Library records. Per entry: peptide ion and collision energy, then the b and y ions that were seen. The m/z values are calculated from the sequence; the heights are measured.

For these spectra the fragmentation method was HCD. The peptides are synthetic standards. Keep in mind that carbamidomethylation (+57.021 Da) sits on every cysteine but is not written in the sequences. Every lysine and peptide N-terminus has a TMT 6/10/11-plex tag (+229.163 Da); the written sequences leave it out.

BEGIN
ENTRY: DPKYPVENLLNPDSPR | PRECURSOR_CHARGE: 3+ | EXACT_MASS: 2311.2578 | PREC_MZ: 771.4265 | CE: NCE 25
#peak_mz,I,label
984.541,0.75,y15(2+)
977.538,1.00,b13(2+)
871.498,0.50,b11(2+)
814.477,0.25,b10(2+)
757.935,0.25,b9(2+)
644.371,0.25,b7(2+)
579.850,0.25,b6(2+)
481.789,0.25,b4(2+)
359.204,1.00,y3
345.197,0.75,b1
END

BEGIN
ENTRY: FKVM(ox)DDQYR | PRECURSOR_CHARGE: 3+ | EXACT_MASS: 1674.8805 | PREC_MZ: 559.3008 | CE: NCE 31
#peak_mz,I,label
1299.656,0.03,y8
843.330,0.04,y6
751.392,0.22,b8(2+)
696.295,0.11,y5
669.860,0.47,b7(2+)
650.332,0.08,y8(2+)
605.831,0.95,b6(2+)
581.268,0.62,y4
548.317,0.51,b5(2+)
490.804,0.12,b4(2+)
466.241,1.00,y3
417.286,0.21,b3(2+)
377.239,0.07,b1
367.752,0.20,b2(2+)
338.182,0.05,y2
175.119,0.46,y1
END

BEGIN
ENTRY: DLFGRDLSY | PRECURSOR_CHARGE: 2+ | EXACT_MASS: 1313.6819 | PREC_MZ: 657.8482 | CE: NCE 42
#peak_mz,I,label
970.499,1.00,y8
933.499,0.06,b6
857.415,0.23,y7
710.347,0.17,y6
662.371,0.49,b4
653.325,0.06,y5
605.350,0.82,b3
567.311,0.17,b8(2+)
523.795,0.11,b7(2+)
467.253,0.79,b6(2+)
458.281,0.79,b2
409.740,0.17,b5(2+)
345.197,0.97,b1
269.113,0.25,y2
182.081,0.37,y1
END

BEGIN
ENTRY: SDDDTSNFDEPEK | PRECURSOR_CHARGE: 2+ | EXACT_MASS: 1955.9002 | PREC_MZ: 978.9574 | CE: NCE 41
#peak_mz,I,label
1410.659,0.02,y10
1355.544,0.08,b10
1295.632,0.04,y9
1226.501,0.36,b9
1194.584,0.02,y8
1111.474,0.08,b8
1107.552,0.03,y7
993.509,0.05,y6
964.406,0.26,b7
850.363,0.12,b6
846.441,0.09,y5
763.331,0.15,b5
731.414,0.25,y4
662.283,0.95,b4
602.371,1.00,y3
547.256,0.70,b3
505.318,0.11,y2
432.229,0.47,b2
376.276,0.79,y1
317.202,0.20,b1
END